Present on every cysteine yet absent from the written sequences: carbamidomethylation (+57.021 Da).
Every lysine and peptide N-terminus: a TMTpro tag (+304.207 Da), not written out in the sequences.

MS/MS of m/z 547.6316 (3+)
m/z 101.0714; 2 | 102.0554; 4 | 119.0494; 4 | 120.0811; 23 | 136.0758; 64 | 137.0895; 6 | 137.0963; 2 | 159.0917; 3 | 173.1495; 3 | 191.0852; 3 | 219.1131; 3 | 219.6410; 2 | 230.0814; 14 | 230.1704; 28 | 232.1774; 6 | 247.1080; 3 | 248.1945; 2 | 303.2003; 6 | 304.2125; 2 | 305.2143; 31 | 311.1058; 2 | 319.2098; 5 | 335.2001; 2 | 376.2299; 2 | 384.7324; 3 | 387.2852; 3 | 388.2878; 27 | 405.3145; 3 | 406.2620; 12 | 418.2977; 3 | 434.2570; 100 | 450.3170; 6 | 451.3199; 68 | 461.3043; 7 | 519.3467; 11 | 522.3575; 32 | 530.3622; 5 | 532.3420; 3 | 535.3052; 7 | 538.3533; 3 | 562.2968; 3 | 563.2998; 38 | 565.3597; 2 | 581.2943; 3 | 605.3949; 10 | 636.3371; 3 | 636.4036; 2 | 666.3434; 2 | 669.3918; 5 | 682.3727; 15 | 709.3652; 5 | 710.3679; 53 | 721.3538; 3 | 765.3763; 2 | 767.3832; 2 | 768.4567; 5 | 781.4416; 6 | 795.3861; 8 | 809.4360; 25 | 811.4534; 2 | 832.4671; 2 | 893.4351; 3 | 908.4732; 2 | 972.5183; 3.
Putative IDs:
  EEFVYM(+15.99)AK [almost certain, 99%]
Precursor error: -2.9 ppm
Explained intensity: 71%
Bonds covered: 7 of 7
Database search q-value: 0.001
Stretches of unproven order: none
Peak assignments: imm. E (102.06), imm. F (120.08), imm. Y (136.08), y3-CH4SO^2 (303.20), cleaved tag (305.21), internal-YM(+15.99) (311.11), y3^2 (335.20), a1 (406.26), b1 (434.26), y1 (451.32), y2 (522.36), a2 (535.31), b2 (563.30), y3-CH4SO (605.39), y3 (669.39), a3 (682.37), b3 (710.37), y4-CH4SO (768.46), a4 (781.44), b4 (809.44)

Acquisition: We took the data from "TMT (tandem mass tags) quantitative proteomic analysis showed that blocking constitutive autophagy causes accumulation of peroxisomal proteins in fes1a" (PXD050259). Sample organism: Arabidopsis thaliana. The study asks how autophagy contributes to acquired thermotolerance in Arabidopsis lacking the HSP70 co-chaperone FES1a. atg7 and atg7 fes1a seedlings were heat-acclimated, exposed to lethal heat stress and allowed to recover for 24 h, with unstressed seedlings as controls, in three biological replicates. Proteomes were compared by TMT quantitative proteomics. Digestion enzyme: trypsin. Fragmentation: HCD; instrument: Q Exactive HF.